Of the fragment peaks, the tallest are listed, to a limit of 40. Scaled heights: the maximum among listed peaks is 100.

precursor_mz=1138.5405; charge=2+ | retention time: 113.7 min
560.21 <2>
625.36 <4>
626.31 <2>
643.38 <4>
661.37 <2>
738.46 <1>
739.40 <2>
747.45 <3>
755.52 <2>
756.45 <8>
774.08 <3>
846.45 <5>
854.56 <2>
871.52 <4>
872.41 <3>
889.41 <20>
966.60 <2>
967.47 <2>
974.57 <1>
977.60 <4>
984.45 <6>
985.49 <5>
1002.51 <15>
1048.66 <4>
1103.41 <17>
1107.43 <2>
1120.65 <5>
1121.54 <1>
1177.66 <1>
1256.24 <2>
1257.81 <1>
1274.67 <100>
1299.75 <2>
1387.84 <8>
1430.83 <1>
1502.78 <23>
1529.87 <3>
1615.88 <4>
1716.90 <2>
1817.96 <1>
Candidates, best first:
* (cam)-ATDNTTIDIPEAMVNTELDR (45%)
* ATD(cam)NTTIDIPEAMVNTELDR (15%)
Localization is not certain.
Precursor neutral mass: 2275.066 Da
Assigned peaks for the leading candidate: [(560.21, "b5"), (643.38, "b6-H2O"), (661.37, "b6"), (747.45, "y6"), (756.45, "b7-H2O"), (846.45, "y7"), (871.52, "b8-H2O"), (889.41, "b8"), (977.60, "y8"), (984.45, "b9-H2O"), (1002.51, "b9"), (1048.66, "y9"), (1274.67, "y11"), (1299.75, "b12"), (1387.84, "y12"), (1502.78, "y13"), (1529.87, "b14"), (1615.88, "y14")]

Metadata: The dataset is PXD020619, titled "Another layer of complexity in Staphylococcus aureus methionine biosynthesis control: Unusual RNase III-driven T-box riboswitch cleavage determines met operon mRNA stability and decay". This sample is of Staphylococcus aureus subsp. aureus str. Newman origin. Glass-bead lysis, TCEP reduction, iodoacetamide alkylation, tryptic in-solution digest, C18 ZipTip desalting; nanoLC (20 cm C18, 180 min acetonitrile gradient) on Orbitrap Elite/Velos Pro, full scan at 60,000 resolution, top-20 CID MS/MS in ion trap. Conditions of this sample: strain: Newman; material: cells; medium: chemically defined medium without methionine; treatment: methionine addition after methionine deprivation; dose: 10 mM methionine; time: 60 min after methionine addition; method: Orbitrap Elite, label-free. Peptides were produced with trypsin as the protease. Note that fragmentation was by CID. Fragment tolerance: 0.5 m/z.